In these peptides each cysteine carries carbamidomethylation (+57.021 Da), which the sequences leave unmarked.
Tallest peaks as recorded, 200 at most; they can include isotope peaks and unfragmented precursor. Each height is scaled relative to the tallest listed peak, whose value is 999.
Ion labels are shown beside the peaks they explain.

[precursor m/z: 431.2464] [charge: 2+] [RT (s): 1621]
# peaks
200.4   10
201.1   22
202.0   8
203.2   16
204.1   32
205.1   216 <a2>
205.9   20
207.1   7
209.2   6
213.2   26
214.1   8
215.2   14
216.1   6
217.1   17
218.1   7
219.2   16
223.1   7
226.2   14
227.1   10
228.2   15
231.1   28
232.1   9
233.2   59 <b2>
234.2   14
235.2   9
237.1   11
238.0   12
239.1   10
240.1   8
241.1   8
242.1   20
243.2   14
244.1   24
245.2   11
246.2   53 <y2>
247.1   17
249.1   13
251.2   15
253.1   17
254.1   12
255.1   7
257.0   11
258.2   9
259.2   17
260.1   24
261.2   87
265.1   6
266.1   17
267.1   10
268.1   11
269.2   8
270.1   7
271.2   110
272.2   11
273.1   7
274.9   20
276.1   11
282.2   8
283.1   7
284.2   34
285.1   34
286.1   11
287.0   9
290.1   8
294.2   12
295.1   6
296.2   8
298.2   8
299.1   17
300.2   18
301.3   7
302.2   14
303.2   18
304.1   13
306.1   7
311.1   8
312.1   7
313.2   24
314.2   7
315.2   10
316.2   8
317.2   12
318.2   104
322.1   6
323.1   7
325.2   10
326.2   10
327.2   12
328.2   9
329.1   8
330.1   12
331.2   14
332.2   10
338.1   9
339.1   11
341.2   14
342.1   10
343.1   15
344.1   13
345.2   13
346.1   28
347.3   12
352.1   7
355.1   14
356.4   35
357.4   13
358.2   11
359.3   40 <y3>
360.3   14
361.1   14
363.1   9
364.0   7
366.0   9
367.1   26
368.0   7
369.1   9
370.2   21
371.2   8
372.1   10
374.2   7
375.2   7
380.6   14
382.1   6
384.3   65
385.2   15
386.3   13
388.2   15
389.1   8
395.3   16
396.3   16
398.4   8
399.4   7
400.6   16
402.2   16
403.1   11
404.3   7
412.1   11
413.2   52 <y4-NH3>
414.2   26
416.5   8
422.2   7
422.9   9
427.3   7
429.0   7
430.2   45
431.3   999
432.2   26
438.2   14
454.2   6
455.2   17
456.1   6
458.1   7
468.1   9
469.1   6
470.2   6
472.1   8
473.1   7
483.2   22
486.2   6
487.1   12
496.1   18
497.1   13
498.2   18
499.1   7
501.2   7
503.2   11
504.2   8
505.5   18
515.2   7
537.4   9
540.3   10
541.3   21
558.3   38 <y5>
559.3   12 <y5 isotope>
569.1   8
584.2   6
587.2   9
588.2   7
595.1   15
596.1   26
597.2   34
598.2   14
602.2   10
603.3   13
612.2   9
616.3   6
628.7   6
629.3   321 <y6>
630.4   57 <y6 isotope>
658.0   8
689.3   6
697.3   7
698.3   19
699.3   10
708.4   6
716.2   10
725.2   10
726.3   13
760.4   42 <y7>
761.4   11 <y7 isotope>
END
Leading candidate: TMAQALVK
Confidence: strong
Mods: none
Share of listed intensity explained: 20%
Bonds covered: 5 of 7
Protein's organism: Bacillus subtilis
Measured neutral mass: 860.478 Da

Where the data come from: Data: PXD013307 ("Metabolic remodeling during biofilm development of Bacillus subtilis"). Material from Bacillus subtilis subsp. subtilis NCIB 3610 = ATCC 6051 = DSM 10 was analysed. Sample details: strain: NCIB 3610; material: pellicle biofilm cells; time: 28 h. Enzyme used for proteolysis: trypsin. Ions fragmented via HCD. Fragment tolerance: 0.5 m/z.